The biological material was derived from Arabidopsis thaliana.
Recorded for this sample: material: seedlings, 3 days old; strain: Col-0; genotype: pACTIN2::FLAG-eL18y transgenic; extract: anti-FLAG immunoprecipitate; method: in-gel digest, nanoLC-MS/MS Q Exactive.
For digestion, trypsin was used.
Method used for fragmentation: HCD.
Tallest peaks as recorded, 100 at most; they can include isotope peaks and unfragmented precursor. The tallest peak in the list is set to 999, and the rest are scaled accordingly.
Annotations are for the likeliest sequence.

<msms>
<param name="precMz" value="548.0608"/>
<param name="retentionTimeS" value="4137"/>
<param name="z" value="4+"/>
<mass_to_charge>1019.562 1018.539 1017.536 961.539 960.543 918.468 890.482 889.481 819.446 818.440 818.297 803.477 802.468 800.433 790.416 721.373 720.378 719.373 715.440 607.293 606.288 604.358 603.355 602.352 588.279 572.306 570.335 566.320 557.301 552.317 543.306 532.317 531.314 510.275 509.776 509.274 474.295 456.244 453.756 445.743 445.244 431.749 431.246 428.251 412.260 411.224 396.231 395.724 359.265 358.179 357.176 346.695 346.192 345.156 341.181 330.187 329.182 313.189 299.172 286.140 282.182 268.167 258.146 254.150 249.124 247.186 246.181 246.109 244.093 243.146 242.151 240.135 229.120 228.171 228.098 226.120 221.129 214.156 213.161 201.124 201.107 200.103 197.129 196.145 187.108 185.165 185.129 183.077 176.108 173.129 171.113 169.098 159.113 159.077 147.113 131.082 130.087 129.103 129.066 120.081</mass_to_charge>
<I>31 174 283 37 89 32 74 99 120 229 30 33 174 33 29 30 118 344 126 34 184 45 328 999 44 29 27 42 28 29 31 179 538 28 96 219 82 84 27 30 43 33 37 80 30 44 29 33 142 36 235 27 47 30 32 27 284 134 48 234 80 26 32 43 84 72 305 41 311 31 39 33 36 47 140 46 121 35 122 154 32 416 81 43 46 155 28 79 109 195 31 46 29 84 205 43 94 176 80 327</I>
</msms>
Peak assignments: 147.113 -> y1, 246.181 -> y2, 359.265 -> y3, 474.295 -> y4, 531.314 -> y5, 602.352 -> y6, 715.440 -> y7, 802.468 -> y8, 960.543 -> y10, 249.124 -> b2, 606.288 -> b5, 719.373 -> b6, 818.440 -> b7, 889.481 -> b8, 445.244 -> b8++, 1017.536 -> b9, 509.274 -> b9++, 129.103 -> y1-H2O, 130.087 -> y1-NH3, 228.171 -> y2-H2O, 428.251 -> y9-H2O++, 345.156 -> b3-H2O, 588.279 -> b5-H2O, 800.433 -> b7-H2O, 557.301 -> b10-NH3++, 221.129 -> a2, 129.066 -> internal AG, 131.082 -> internal SA-CO, 159.077 -> internal SA, 159.113 -> internal VS-CO, 169.098 -> internal VS-H2O, 171.113 -> internal VA, 173.129 -> internal SI-CO, 185.129 -> internal IA, 185.165 -> internal IV-CO, 187.108 -> internal VS, 200.103 -> internal AQ, 201.124 -> internal SI, 213.161 -> internal IV, 214.156 -> internal QI-CO, 228.098 -> internal SAS-H2O, 229.120 -> internal DI, 240.135 -> internal VSA-H2O, 242.151 -> internal QI, 243.146 -> internal NK, 244.093 -> internal AGD, 246.109 -> internal SAS, 258.146 -> internal VSA, 286.140 -> internal GDI, 299.172 -> internal VAQ, 313.189 -> internal AQI, 329.182 -> internal SIAG, 357.176 -> internal IAGD, 120.081 -> immonium F, 201.107 -> internal AQ 13C, 247.186 -> y2 13C, 330.187 -> internal SIAG 13C, 358.179 -> internal IAGD 13C, 445.743 -> b8++ 13C, 509.776 -> b9++ 13C, 510.275 -> b9++ 13C2, 532.317 -> y5 13C, 603.355 -> y6 13C, 604.358 -> y6 13C2, 607.293 -> b5 13C, 720.378 -> b6 13C, 803.477 -> y8 13C, 819.446 -> b7 13C, 890.482 -> b8 13C, 961.539 -> y10 13C, 1018.539 -> b9 13C
Top candidate: FTNKDIVAQIVSASIAGDIVK (prob. 99%)
Modified residues: none | Molecular formula: C98H165N25O31 | Theoretical neutral mass: 2188.2103 Da | Mass error: +1.7 ppm | Share of listed intensity explained: 89%